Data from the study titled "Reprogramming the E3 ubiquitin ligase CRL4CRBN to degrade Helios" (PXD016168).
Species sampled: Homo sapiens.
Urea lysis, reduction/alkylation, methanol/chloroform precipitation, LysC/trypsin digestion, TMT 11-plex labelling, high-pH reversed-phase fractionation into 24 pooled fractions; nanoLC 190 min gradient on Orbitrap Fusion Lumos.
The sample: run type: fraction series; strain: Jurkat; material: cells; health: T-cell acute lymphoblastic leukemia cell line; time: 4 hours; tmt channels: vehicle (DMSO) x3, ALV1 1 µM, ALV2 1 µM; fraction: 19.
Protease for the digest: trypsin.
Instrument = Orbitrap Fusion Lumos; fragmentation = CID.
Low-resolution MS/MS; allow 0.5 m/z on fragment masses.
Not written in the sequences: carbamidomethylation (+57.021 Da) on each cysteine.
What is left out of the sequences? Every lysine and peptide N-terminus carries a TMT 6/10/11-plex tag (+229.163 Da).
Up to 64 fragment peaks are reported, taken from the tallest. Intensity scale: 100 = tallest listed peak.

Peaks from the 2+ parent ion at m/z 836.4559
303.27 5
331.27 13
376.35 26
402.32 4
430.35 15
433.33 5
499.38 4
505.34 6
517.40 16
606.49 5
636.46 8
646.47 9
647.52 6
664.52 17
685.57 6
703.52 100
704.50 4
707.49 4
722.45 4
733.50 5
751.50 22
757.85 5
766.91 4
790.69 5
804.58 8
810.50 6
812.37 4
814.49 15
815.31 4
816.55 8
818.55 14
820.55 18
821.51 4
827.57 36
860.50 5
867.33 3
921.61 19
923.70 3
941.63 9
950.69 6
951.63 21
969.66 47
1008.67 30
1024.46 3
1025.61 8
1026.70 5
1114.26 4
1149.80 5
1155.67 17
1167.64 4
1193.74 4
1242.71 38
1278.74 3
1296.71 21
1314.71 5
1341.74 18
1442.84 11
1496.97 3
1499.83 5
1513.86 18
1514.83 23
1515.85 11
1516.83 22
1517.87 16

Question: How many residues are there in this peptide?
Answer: The peptide has 11 residues.

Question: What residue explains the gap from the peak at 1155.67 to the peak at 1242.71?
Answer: The gap comes to 87.04. The residue that fits is serine (S), residue mass 87.03.

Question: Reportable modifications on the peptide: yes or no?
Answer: No, none.

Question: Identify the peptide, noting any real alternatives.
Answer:
- TVSFSSMPTEK 99%

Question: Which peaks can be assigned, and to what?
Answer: y1 376.35; y2 505.34; y3 606.49; y4 703.52; y6 921.61; y7 1008.67; y8 1155.67; y9 1242.71; y10 1341.74; b1 331.27; b2 430.35; b3 517.40; b4 664.52; b5 751.50; b7 969.66; b9 1167.64; b10 1296.71; y4-H2O 685.57; y5-H2O 816.55; b3-H2O 499.38; b4-H2O 646.47; b5-H2O 733.50; b6-H2O 820.55; b7-H2O 951.63; b9-H2O 1149.80; b10-H2O 1278.74; a1 303.27; a2 402.32; a4 636.46; a6 810.50; p-H2O^2 827.57; y4 13C 704.50